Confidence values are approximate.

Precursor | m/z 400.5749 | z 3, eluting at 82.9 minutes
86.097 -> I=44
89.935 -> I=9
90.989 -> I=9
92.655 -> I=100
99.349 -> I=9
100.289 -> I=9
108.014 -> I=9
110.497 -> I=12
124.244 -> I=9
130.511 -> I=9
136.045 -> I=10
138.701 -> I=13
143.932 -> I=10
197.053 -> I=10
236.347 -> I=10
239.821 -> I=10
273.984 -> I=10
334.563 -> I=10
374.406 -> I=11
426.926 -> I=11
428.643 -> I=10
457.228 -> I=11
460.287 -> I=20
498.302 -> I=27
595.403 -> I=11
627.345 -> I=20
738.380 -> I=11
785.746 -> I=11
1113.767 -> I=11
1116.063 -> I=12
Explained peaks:
460.29  y4+
498.30  b4+
627.35  b5+ +E
86.10  immonium L/I
Putative IDs: {"RLLDELTLAR": 0.90}
PTMs: none; Mass error: -0.4 ppm; Intensity explained: 24%; Cleavages seen: 3 of 9; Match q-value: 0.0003; Species: Sparus aurata; Precursor neutral mass: 1198.703 Da; Stretches of unproven order: R1-D4, T7-R10

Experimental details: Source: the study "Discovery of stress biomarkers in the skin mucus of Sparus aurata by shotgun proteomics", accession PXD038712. Origin (species): Sparus aurata. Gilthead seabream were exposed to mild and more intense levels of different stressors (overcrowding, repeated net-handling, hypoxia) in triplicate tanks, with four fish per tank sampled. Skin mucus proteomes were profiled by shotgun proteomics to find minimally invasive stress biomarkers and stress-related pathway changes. Sample conditions: material: skin mucus; treatment: hypoxia. Digestion: trypsin. The mass spectrometer was Q Exactive.